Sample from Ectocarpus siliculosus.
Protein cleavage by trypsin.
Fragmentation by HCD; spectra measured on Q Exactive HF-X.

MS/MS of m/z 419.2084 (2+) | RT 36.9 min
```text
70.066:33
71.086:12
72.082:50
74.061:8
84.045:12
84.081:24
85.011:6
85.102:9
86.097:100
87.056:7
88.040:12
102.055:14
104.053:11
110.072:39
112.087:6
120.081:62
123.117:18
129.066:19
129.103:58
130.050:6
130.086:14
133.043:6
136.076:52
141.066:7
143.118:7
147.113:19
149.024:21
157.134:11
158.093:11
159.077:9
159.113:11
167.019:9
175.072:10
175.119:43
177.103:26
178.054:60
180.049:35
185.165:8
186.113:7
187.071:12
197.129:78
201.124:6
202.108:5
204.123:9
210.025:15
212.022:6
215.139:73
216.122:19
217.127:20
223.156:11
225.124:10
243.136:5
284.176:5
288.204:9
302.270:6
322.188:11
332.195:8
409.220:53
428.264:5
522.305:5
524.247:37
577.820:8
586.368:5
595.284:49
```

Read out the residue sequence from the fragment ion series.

The precursor m/z of 419.2084 at charge 2+ translates to a neutral mass of 836.402 Da.

y ladder, starting at 19.018 for water plus a proton, read from the C-terminus:
y1 175.119: +156.101 = R
y2 322.188: +147.069 = F
y3 409.220: +87.032 = S
y4 524.247: +115.027 = D
y5 595.284: +71.037 = A
From the last y ion to the whole peptide (MH+): 242.13 = possibly E + L/I, or K + N (order not shown)

These steps get as far as [gap 242.13]ADSFR, leaving the gaps open.

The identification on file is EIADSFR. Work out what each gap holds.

The gap of 242.13 is EI, calculated 242.127.
The peptide's calculated mass is 836.403 Da.

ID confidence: near certain
Fragment ions: 84.045 (immonium E-18); 86.097 (immonium L/I); 88.040 (immonium D); 102.055 (a1); 112.087 (immonium R-17); 120.081 (immonium F); 158.093 (y1-17); 175.119 (y1); 215.139 (a2); 225.124 (b2-18); 243.136 (b2); 322.188 (y2); 409.220 (y3); 524.247 (y4); 595.284 (y5)